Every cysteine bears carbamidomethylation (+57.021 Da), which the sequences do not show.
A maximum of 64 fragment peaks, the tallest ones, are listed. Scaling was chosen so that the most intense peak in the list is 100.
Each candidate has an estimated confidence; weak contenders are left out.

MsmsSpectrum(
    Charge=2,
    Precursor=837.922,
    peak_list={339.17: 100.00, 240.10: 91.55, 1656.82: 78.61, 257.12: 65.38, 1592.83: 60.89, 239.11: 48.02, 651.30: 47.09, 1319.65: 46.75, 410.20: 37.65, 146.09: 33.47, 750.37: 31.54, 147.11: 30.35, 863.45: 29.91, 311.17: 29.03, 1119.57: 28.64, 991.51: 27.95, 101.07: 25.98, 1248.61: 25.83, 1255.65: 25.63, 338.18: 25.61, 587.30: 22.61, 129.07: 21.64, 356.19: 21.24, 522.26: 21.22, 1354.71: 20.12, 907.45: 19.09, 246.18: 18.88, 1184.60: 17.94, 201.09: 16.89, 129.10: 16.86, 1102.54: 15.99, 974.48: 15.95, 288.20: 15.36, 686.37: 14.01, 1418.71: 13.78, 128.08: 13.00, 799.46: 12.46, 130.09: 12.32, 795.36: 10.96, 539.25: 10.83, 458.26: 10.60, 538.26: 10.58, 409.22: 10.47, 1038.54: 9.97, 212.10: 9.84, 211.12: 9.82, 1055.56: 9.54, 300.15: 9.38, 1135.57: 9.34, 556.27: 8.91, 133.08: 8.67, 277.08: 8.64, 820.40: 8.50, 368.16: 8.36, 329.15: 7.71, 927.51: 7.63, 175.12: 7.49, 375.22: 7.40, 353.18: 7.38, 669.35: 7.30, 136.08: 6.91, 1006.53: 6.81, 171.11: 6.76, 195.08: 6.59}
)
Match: QQVAEQQLVEM[Oxidation]EVK
Confidence: 0.99
Modifications: oxidation on M11; Share of listed intensity explained: 71%; Protein: Myosin-9 isoform X1 (myh9b, A0AC58J082); Position in protein: 864-877; Order not shown by the fragments: none
Peak identities:
147.11  y_1
246.18  y_2
375.22  y_3
522.26  y_4
651.30  y_5
750.37  y_6
863.45  y_7
991.51  y_8
1119.57  y_9
1248.61  y_10
1319.65  y_11
1418.71  y_12
257.12  b_2
356.19  b_3
556.27  b_5
129.10  y_1-H2O
130.09  y_1-NH3
458.26  y_4-CH4SO
587.30  y_5-CH4SO
686.37  y_6-CH4SO
799.46  y_7-CH4SO
927.51  y_8-CH4SO
974.48  y_8-NH3
1102.54  y_9-NH3
1255.65  y_11-CH4SO
239.11  b_2-H2O
240.10  b_2-NH3
338.18  b_3-H2O
339.17  b_3-NH3
409.22  b_4-H2O
410.20  b_4-NH3
538.26  b_5-H2O
539.25  b_5-NH3
795.36  b_7-NH3
1006.53  b_9-H2O
1135.57  b_10-H2O
101.07  a_1
171.11  VA internal
201.09  AE internal
277.08  EM[Oxidation] internal
300.15  VAE internal
329.15  AEQ internal

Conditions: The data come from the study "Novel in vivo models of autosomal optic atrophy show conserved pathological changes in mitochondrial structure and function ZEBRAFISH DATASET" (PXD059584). The biological material was derived from Danio rerio. Experimental condition: material: larval heads. Proteins were cut into peptides with trypsin. Measured on Q Exactive. Fragment peaks have been charge-reduced to 1+ wherever their charge could be determined.